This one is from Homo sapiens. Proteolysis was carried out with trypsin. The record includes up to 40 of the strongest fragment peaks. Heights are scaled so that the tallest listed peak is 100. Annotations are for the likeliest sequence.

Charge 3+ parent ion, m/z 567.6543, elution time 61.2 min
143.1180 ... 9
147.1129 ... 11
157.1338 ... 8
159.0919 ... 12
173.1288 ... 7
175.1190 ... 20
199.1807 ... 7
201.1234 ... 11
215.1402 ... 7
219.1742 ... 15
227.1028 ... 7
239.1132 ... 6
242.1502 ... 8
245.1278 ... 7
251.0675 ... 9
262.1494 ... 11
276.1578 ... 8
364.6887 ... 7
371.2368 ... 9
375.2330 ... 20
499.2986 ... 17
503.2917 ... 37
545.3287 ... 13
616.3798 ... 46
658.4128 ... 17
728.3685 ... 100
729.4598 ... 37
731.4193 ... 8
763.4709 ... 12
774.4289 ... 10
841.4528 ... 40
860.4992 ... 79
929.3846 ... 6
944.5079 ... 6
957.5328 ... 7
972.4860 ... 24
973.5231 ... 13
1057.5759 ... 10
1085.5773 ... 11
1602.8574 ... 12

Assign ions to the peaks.
175.1190  y1+ +R
262.1494  y2+ +S
375.2330  y3+ +L
503.2917  y4+ +Q
616.3798  y5+ +L
729.4598  y6+ +L
860.4992  y7+ +M
371.2368  b3+ +RTI
499.2986  b4+ +Q
728.3685  b6+ +ND
364.6887  b6++
841.4528  b7+ +I
972.4860  b8+ +M
1085.5773  b9+ +L
245.1278  y2-NH3+
1057.5759  a9+
173.1288  internal LS-CO
201.1234  internal LS
215.1402  internal TI
242.1502  internal IQ

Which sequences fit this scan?
  RTIQNDIMLLQLSR (0.99)

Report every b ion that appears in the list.
b3, b4, b6, b7, b8 and b9.

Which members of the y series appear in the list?
y1, y2, y3, y4, y5, y6 and y7.